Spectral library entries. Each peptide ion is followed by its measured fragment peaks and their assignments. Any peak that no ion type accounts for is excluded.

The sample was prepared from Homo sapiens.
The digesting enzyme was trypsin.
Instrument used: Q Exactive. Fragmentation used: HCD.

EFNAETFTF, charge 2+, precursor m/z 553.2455
84.04 ... 5 immonium E-H2O
87.06 ... 4 immonium N
102.05 ... 8 a1
120.08 ... 100 immonium F
166.09 ... 38 y1
249.12 ... 21 a2
259.11 ... 7 b2-H2O
267.13 ... 15 y2
277.12 ... 9 b2
333.16 ... 2 int FNA
373.15 ... 15 b3-H2O
391.16 ... 3 b3
396.19 ... 2 y3-H2O
444.18 ... 6 b4-H2O
462.19 ... 5 b4
ID confidence: 0.98